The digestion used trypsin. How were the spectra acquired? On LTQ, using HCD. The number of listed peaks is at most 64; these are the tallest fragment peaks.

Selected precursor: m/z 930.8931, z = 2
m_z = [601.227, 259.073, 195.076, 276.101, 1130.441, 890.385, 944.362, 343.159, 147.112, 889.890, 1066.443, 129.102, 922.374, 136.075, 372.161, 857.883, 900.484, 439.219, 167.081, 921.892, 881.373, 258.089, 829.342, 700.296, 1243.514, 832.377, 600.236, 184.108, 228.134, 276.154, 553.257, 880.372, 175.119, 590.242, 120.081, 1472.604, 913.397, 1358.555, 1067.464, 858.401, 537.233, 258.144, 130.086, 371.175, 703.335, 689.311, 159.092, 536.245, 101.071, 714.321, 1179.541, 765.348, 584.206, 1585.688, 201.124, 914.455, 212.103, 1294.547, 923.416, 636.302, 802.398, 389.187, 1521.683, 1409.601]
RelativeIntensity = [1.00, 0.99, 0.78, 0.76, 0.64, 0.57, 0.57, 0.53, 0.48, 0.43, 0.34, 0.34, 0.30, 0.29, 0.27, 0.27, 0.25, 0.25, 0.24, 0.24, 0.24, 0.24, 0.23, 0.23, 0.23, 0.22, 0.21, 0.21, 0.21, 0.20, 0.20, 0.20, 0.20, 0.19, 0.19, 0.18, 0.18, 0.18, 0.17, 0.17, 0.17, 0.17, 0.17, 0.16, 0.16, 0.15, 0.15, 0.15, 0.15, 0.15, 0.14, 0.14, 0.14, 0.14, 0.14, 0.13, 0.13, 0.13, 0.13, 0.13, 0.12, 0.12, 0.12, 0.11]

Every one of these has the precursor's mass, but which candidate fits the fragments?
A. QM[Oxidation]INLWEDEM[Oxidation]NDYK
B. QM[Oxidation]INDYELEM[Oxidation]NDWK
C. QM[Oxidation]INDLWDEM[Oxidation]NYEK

Option C: QM[Oxidation]INDLWDEM[Oxidation]NYEK. The number of matched b and y ions is 7 for A, 7 for B and 14 for C.

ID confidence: very strong, 99%
Annotation: a1 = 101.07, y1-H2O = 129.10, y1-NH3 = 130.09, Imm-Y = 136.08, y1 = 147.11, Imm-W = 159.09, b2-CH4SO = 212.10, int IN = 228.13, b2-H2O = 258.09, y2-H2O = 258.14, b2-NH3 = 259.07, b2 = 276.10, y2 = 276.15, int IND = 343.16, b3-H2O = 371.18, b3-NH3 = 372.16, b3 = 389.19, y3 = 439.22, y4-NH3 = 536.25, y4 = 553.26, b5-H2O = 600.24, b5-NH3 = 601.23, y5-CH4SO = 636.30, y5 = 700.30, b6-NH3 = 714.32, y6 = 829.34, y7-CH4SO = 880.37, p-H2O^2+ = 921.89, p-NH3^2+ = 922.37, y7 = 944.36, y8-CH4SO = 1066.44, y8 = 1130.44, y9 = 1243.51, y10 = 1358.56, y11 = 1472.60, y12-CH4SO = 1521.68, y12 = 1585.69